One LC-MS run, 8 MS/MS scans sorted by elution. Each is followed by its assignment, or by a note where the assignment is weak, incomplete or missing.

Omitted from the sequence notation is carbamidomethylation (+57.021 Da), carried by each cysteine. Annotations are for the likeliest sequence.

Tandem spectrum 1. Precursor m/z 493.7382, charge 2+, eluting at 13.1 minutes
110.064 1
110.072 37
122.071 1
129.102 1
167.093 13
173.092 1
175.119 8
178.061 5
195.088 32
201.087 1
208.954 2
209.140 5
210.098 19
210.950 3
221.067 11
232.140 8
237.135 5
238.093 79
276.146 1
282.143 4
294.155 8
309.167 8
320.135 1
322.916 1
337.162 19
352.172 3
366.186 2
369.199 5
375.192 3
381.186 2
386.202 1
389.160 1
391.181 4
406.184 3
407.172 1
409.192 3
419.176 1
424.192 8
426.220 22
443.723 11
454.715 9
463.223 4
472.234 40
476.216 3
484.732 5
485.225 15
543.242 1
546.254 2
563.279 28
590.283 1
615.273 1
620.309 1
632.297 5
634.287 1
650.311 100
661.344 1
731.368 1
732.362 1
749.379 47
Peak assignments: 110.072 (immonium H); 167.093 (int. HG-CO); 175.119 (y(1)); 195.088 (int. HG); 209.140 (int. HV-CO); 210.098 (a(2)); 232.140 (y(2)); 237.135 (int. HV); 238.093 (b(2)); 282.143 (y(5)++); 309.167 (a(3)); 337.162 (b(3)); 352.172 (y(3)-NH3); 366.186 (y(7)-H2O++); 369.199 (y(3)); 375.192 (y(7)++); 381.186 (int. VSHG); 406.184 (b(4)-H2O); 409.192 (y(4)-NH3); 419.176 (int. SHGH); 424.192 (b(4)); 426.220 (y(4)); 443.723 (y(8)++); 484.732 (precursor-H2O++); 485.225 (precursor-NH3++); 543.242 (b(5)-H2O); 546.254 (y(5)-NH3); 563.279 (y(5)); 632.297 (y(6)-H2O); 650.311 (y(6)); 731.368 (y(7)-H2O); 749.379 (y(7))
Putative peptide: [Carbamyl]-GHVSHGHGR (very high)
Calculated mass: 985.4591 Da
Precursor error: +2.8 ppm
Share of listed intensity explained: 82%
Protein: Large ribosomal subunit protein uL15 (RPL27A, P46776)

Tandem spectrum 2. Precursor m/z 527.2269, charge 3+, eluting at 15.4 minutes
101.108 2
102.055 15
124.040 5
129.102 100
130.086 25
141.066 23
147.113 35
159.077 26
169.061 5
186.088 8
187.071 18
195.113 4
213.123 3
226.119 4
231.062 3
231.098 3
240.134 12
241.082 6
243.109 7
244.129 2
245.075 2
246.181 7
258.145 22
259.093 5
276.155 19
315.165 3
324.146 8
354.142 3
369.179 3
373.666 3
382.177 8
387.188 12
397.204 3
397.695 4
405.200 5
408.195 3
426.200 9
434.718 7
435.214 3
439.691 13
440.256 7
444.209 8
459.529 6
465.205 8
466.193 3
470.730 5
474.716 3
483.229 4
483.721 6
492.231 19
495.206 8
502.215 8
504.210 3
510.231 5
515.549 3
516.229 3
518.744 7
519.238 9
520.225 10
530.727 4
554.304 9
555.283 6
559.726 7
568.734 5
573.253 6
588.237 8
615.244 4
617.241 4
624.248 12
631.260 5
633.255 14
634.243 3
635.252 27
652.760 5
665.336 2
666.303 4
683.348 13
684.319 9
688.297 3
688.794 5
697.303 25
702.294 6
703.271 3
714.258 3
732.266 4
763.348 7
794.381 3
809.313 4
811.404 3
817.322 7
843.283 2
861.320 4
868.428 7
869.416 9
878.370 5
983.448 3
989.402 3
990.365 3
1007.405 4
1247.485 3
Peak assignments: 101.108 (immonium K); 102.055 (immonium E); 129.102 (y(1)-H2O); 130.086 (y(1)-NH3); 147.113 (y(1)); 159.077 (a(2)); 169.061 (b(2)-H2O); 187.071 (b(2)); 231.062 (int. DD); 231.098 (int. EE-CO); 241.082 (int. EE-H2O); 244.129 (int. DK); 245.075 (int. ED); 258.145 (y(2)-H2O); 259.093 (int. EE); 276.155 (y(2)); 315.165 (b(3)); 373.666 (y(6)-NH3++); 382.177 (y(6)++); 387.188 (y(3)-H2O); 405.200 (y(3)); 426.200 (b(4)-H2O); 439.691 (y(7)++); 444.209 (b(4)); 465.205 (y(11)+++); 495.206 (y(8)-H2O++); 502.215 (y(4)-H2O); 504.210 (y(8)++); 516.229 (int. EKEE); 520.225 (y(4)); 530.727 (b(9)++); 559.726 (y(9)-H2O++); 568.734 (y(9)++); 573.253 (b(5)); 588.237 (b(10)++); 617.241 (y(5)-H2O); 624.248 (y(10)-H2O++); 633.255 (y(10)++); 635.252 (y(5)); 652.760 (b(11)++); 688.297 (y(11)-H2O++); 688.794 (y(11)-NH3++); 697.303 (y(11)++); 702.294 (b(6)); 763.348 (y(6)); 817.322 (b(7)); 878.370 (y(7)); 989.402 (y(8)-H2O); 1247.485 (y(10)-H2O)
Putative peptide: GEKEEEDKDDEEK (moderate); or GEKEEEN[Deamidated]KDDEEK (very low)
Another sequence also explains some of the peaks.

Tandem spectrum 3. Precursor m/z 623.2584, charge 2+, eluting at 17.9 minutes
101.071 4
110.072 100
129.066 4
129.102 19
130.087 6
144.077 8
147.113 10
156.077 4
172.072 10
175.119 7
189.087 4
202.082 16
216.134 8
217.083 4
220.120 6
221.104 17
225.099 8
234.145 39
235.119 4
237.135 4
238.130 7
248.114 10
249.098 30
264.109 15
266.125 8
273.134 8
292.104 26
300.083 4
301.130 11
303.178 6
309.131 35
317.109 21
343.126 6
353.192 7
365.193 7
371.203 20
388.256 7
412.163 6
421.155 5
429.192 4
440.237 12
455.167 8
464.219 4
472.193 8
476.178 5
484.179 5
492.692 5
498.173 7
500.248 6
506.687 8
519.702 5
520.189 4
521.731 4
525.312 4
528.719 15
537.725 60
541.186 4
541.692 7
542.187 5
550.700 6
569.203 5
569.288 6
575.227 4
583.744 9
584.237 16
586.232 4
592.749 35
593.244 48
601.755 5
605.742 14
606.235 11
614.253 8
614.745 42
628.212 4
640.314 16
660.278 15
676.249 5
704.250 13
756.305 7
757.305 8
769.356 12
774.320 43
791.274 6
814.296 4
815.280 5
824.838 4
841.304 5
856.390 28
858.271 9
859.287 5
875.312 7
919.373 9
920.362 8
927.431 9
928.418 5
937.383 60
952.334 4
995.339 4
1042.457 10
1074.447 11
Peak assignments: 101.071 (immonium Q); 110.072 (immonium H); 129.102 (y(1)-H2O); 130.087 (y(1)-NH3); 144.077 (a(1)); 147.113 (y(1)); 172.072 (b(1)); 216.134 (y(2)-H2O); 225.099 (int. HS); 234.145 (y(2)); 273.134 (int. HY-CO); 292.104 (b(2)-NH3); 301.130 (int. HY); 309.131 (b(2)); 353.192 (y(3)-H2O); 371.203 (y(3)); 455.167 (b(3)-NH3); 472.193 (b(3)); 498.173 (b(7)-NH3++); 500.248 (y(4)); 506.687 (b(7)++); 528.719 (y(8)-H2O++); 537.725 (y(8)++); 541.186 (int. NCEH); 541.692 (b(8)-NH3++); 586.232 (b(4)); 614.253 (precursor-H2O++); 614.745 (precursor-NH3++); 660.278 (y(5)); 756.305 (y(6)-H2O); 774.320 (y(6)); 875.312 (b(6)); 919.373 (y(7)-H2O); 920.362 (y(7)-NH3); 937.383 (y(7)); 995.339 (b(7)-NH3); 1074.447 (y(8))
Putative peptide: [Carbamyl]-QHYNCEHSK (very high)
Calculated mass: 1244.4993 Da
Precursor error: +2.4 ppm
Share of listed intensity explained: 54%
Protein: Serpin H1 (SERPINH1, P50454)

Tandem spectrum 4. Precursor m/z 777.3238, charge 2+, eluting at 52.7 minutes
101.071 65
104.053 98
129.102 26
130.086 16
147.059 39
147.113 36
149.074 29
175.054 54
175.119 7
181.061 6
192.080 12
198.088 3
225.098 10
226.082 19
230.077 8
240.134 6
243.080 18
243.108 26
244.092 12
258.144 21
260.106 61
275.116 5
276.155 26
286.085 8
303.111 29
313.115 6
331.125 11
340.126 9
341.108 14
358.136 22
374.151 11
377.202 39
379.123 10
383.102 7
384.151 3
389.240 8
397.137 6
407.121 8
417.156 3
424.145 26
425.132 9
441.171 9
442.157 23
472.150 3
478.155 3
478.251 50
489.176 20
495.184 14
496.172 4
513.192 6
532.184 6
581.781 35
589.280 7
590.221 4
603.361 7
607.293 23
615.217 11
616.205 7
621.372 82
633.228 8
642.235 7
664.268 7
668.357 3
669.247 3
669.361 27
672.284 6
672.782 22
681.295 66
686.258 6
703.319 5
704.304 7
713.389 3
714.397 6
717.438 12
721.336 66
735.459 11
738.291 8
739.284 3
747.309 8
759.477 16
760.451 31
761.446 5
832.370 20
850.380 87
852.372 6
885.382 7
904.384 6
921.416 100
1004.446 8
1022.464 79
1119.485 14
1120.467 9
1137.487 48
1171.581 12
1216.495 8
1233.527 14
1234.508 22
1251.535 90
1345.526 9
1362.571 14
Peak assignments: 101.071 (immonium Q); 104.053 (immonium M); 129.102 (y(1)-H2O); 130.086 (y(1)-NH3); 147.059 (a(1)); 147.113 (y(1)); 175.054 (b(1)); 226.082 (int. EN-H2O); 230.077 (int. ND); 243.108 (int. QN); 244.092 (int. EN); 258.144 (y(2)-H2O); 275.116 (a(2)); 276.155 (y(2)); 286.085 (b(2)-NH3); 303.111 (b(2)); 313.115 (int. NDT-H2O); 331.125 (int. NDT); 358.136 (int. QND); 377.202 (y(3)); 417.156 (b(3)); 478.251 (y(4)); 532.184 (b(4)); 589.280 (y(5)-H2O); 607.293 (y(5)); 615.217 (b(5)-H2O); 616.205 (b(5)-NH3); 633.228 (b(5)); 681.295 (y(12)-H2O++); 686.258 (b(6)-H2O); 703.319 (y(6)-H2O); 704.304 (y(6)-NH3); 721.336 (y(6)); 832.370 (y(7)-H2O); 850.380 (y(7)); 904.384 (y(8)-NH3); 921.416 (y(8)); 1004.446 (y(9)-H2O); 1022.464 (y(9)); 1119.485 (y(10)-H2O); 1120.467 (y(10)-NH3); 1137.487 (y(10)); 1233.527 (y(11)-H2O); 1234.508 (y(11)-NH3); 1251.535 (y(11)); 1362.571 (y(12)-NH3)
Putative peptide: [Carbamyl]-MQNDTAENETTEK (very high)
Calculated mass: 1552.6311 Da
Precursor error: +1.2 ppm
Share of listed intensity explained: 66%
Protein: Caldesmon (CALD1, Q05682)

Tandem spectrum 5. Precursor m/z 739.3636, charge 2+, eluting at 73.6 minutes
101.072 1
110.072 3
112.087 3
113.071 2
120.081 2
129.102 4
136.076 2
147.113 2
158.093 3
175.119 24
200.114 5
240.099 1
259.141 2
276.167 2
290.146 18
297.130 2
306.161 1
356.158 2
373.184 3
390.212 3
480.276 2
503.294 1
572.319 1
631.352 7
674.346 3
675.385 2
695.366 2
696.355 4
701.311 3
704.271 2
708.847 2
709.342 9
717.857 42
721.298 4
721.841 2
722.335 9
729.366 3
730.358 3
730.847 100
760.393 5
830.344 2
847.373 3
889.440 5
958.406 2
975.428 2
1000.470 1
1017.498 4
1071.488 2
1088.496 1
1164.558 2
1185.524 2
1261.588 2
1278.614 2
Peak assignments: 101.072 (immonium Q); 112.087 (immonium R-NH3); 120.081 (immonium F); 158.093 (y(1)-NH3); 175.119 (y(1)); 200.114 (b(1)); 259.141 (y(2)-NH3); 276.167 (y(2)); 297.130 (b(2)-NH3); 373.184 (y(3)-NH3); 390.212 (y(3)); 503.294 (y(4)); 631.352 (y(5)); 730.358 (precursor-H2O++); 730.847 (precursor-NH3++); 760.393 (y(6)); 830.344 (b(6)-NH3); 847.373 (b(6)); 889.440 (y(7)); 958.406 (b(7)-NH3); 975.428 (b(7)); 1000.470 (y(8)-NH3); 1017.498 (y(8)); 1071.488 (b(8)-NH3); 1164.558 (y(9)); 1185.524 (b(9)-NH3); 1261.588 (y(10)-NH3); 1278.614 (y(10))
Putative peptide: [Carbamyl]-RNFQEEQINTR (very high)
Calculated mass: 1476.7070 Da
Precursor error: +3.9 ppm
Share of listed intensity explained: 61%
Protein: DnaJ homolog subfamily C member 10 (DNAJC10, Q8IXB1)

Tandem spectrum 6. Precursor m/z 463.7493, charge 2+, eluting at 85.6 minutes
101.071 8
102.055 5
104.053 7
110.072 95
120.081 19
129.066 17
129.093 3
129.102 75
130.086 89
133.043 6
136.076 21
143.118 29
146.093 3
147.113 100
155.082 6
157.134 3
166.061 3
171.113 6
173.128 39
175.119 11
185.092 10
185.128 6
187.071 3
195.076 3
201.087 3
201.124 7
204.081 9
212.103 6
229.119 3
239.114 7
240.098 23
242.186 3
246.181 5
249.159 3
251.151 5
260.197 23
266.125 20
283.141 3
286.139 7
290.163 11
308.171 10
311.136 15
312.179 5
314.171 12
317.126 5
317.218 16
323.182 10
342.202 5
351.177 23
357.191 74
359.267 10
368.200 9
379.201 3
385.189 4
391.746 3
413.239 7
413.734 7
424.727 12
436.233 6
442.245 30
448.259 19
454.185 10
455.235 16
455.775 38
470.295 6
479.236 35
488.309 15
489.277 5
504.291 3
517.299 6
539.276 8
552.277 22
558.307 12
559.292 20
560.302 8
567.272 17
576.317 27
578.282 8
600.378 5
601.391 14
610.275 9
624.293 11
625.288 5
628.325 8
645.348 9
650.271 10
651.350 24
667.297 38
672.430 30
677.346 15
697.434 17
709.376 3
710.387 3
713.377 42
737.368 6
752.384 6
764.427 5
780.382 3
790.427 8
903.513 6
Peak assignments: 101.071 (immonium Q); 104.053 (immonium M); 110.072 (immonium H); 129.102 (y(1)-H2O); 130.086 (y(1)-NH3); 143.118 (int. GI-CO); 147.113 (y(1)); 171.113 (int. GI); 242.186 (y(2)-H2O); 251.151 (int. LH); 260.197 (y(2)); 266.125 (int. HQ); 317.126 (int. QMG); 317.218 (y(3)); 323.182 (a(3)); 351.177 (b(3)); 357.191 (y(6)++); 413.734 (y(7)++); 448.259 (y(4)); 454.185 (int. HQMG); 455.235 (precursor-NH3++); 479.236 (b(4)); 559.292 (y(5)-NH3); 576.317 (y(5)); 610.275 (b(5)); 650.271 (b(6)-NH3); 667.297 (b(6)); 713.377 (y(6)); 752.384 (a(7)); 780.382 (b(7))
Putative peptide: [Carbamyl]-GLHQMGIK (very high)
Calculated mass: 925.4804 Da
Precursor error: +4.0 ppm
Share of listed intensity explained: 55%
Protein: Filamin-C (FLNC, Q14315)

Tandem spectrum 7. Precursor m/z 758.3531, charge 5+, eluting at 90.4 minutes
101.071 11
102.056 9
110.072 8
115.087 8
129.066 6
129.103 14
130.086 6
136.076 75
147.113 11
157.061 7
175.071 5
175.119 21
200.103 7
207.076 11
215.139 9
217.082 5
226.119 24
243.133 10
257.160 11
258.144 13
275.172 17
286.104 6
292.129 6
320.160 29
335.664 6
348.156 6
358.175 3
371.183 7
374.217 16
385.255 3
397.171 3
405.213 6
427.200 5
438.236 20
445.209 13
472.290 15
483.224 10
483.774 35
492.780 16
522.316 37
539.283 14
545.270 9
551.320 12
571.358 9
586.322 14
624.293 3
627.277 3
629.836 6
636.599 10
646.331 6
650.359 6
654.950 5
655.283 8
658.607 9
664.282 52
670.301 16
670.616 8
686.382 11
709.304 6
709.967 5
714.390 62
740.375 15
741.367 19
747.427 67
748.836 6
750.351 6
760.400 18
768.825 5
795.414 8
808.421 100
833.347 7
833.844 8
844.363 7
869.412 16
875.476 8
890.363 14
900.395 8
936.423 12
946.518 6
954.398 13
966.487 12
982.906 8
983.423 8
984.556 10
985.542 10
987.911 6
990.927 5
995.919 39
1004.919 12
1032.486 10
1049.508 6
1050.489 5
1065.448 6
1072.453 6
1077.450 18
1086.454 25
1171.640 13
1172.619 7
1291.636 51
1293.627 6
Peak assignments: 101.071 (immonium Q); 102.056 (immonium E); 110.072 (immonium H); 136.076 (immonium Y); 157.061 (b(2)-H2O); 175.071 (b(2)); 175.119 (y(1)); 200.103 (int. QA); 217.082 (int. SE); 226.119 (int. PQ); 286.104 (b(3)-H2O); 320.160 (b(6)-NH3++); 348.156 (int. PYS); 358.175 (int. YPP); 374.217 (y(6)++); 445.209 (int. PPYS); 522.316 (y(4)); 539.283 (y(14)+++); 586.322 (y(10)++); 629.836 (y(11)++); 636.599 (b(17)+++); 747.427 (y(6)); 768.825 (b(14)++); 808.421 (y(14)++); 833.347 (b(15)++); 833.844 (b(15)++ isotope); 875.476 (y(7)); 890.363 (b(16)++); 900.395 (b(8)); 946.518 (y(8)); 954.398 (b(17)++); 995.919 (b(18)-H2O++); 1004.919 (b(18)++); 1077.450 (b(19)-H2O++); 1086.454 (b(19)++); 1171.640 (y(10))
Putative peptide: SSEPVREDSSGMHHENQTYPPYSPQAQPQPIHR at M+1 (high)
Calculated mass: 3785.7241 Da
Share of listed intensity explained: 47%
Protein: Tight junction protein 1 (TJP1, Q07157)

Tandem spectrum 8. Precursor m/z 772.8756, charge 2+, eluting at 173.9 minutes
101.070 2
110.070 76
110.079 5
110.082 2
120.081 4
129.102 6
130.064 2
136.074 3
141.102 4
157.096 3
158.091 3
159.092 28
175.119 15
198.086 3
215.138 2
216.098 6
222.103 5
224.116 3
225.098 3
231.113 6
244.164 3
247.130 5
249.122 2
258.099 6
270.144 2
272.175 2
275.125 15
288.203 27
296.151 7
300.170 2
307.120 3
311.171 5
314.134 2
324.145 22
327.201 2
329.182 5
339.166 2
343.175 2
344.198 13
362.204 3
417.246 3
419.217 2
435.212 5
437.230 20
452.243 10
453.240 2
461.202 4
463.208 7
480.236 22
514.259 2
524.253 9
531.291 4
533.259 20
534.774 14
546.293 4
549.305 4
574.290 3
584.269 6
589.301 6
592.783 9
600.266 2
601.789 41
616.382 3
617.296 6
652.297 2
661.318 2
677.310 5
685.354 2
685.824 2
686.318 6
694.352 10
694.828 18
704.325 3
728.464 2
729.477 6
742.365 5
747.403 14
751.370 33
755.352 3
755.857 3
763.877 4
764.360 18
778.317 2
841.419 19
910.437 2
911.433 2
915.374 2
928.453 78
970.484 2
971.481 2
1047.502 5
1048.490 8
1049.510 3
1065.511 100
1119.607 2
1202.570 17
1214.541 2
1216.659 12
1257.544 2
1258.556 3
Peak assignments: 110.070 (immonium H); 120.081 (immonium F); 129.102 (a(1)); 136.074 (immonium Y); 157.096 (b(1)); 158.091 (y(1)-NH3); 159.092 (immonium W); 175.119 (y(1)); 225.098 (int. HS); 247.130 (int. HH-CO); 275.125 (int. HH); 288.203 (y(2)); 296.151 (int. WH-CO); 324.145 (int. WH); 339.166 (y(5)-NH3++); 343.175 (b(2)); 417.246 (y(3)); 452.243 (a(3)); 461.202 (int. WHH); 480.236 (b(3)); 514.259 (y(4)-NH3); 524.253 (y(8)-H2O++); 531.291 (y(4)); 533.259 (y(8)++); 589.301 (a(4)); 592.783 (y(9)-H2O++); 601.789 (y(9)++); 617.296 (b(4)); 677.310 (b(10)-NH3++); 686.318 (b(5)-H2O); 694.352 (y(5)); 694.828 (y(10)++); 704.325 (b(5)); 764.360 (precursor-NH3++); 841.419 (y(6)); 910.437 (y(7)-H2O); 911.433 (y(7)-NH3); 928.453 (y(7)); 1047.502 (y(8)-H2O); 1048.490 (y(8)-NH3); 1065.511 (y(8)); 1202.570 (y(9)); 1257.544 (b(9)); 1258.556 (b(9) isotope)
Putative peptide: [Carbamyl]-IWHHSFYNELR (very high)
Calculated mass: 1543.7320 Da
Precursor error: +3.0 ppm
Share of listed intensity explained: 71%

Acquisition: Sample species: Homo sapiens. The sample: material: cell line; strain: KURAMOCHI. enzyme=trypsin. Fragmented using HCD.